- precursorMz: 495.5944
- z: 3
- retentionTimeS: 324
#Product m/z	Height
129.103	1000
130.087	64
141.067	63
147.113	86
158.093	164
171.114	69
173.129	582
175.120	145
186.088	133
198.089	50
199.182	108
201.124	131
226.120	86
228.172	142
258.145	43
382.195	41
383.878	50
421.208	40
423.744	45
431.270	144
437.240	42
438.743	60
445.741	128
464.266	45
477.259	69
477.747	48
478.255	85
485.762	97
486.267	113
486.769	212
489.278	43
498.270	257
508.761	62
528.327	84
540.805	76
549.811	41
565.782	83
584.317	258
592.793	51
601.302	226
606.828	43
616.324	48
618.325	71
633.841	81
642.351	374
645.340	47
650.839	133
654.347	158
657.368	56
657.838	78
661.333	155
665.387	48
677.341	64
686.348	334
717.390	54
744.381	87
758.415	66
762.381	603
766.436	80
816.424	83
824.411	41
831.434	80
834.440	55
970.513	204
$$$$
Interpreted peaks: 147.113 -> y1, 528.327 -> y5, 665.387 -> y6, 766.436 -> y7, 540.805 -> y11 2+, 584.317 -> y12 2+, 657.838 -> y13 2+, 686.348 -> y14 2+, 171.114 -> b2, 129.103 -> y1-H2O, 130.087 -> y1-NH3, 258.145 -> y3-NH3, 654.347 -> y14-CH4SO 2+, 677.341 -> y14-H2O 2+
Ranked matches:
1) IGM(ox)SGSGLTHRPAGK	99%
Modified residues: oxidation on M3
Calculated mass: 1483.7565 Da
Explained intensity: 29%
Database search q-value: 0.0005
Taxon: Acididesulfobacillus acetoxydans
Residues the ladder does not order: G5-L8, R11-G14

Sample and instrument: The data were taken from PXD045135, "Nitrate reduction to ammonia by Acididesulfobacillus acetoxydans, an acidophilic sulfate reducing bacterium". Organism(s): Acididesulfobacillus acetoxydans. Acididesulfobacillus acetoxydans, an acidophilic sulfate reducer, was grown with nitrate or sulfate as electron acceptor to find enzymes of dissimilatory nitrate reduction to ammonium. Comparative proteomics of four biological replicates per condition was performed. Recorded for this sample: strain: DSM 29876; material: cells; medium: anoxic basal medium with glycerol and yeast extract; time: mid-exponential phase; treatment: sulfate as electron acceptor (20 mM sulfate). Digestion was done with trypsin. Mass spectrometer: Orbitrap Exploris 480. Fragmentation method: HCD.